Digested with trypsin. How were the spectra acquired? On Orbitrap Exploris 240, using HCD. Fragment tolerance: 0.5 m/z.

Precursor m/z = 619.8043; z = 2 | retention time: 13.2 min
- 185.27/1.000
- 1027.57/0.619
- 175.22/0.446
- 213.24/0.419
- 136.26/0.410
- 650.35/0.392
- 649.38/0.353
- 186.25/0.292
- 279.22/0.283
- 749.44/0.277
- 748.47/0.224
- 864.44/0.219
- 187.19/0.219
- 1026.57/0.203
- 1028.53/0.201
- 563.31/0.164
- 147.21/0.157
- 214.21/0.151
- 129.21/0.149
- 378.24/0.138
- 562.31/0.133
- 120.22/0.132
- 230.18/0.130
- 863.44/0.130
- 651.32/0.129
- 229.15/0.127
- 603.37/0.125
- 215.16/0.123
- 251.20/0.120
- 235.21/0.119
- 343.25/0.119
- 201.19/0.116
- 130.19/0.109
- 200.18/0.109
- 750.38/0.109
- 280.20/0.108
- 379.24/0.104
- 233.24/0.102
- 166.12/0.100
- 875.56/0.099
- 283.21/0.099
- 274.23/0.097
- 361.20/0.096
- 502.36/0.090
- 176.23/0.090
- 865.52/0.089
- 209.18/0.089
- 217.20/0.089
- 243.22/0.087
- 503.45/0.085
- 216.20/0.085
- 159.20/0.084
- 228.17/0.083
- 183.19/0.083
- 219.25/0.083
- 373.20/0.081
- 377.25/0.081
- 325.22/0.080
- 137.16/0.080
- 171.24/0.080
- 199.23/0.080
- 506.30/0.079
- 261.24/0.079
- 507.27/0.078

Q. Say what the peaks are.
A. y1 175.22 | y3 377.25 | y6 562.31 | y7 649.38 | y7(2+) 325.22 | y8 748.47 | y9 863.44 | y10 1026.57 | y11(2+) 563.31 | b2 213.24 | a2 185.27 | imm. Y 136.26

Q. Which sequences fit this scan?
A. IVYDVSGAGSDR
Estimated confidence: 99%

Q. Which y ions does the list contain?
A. y1, y3, y6, y7, y8, y9, y10 and y11.

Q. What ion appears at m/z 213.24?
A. m/z 213.24 represents b2, namely the first 2 residues (IV), charge 1+.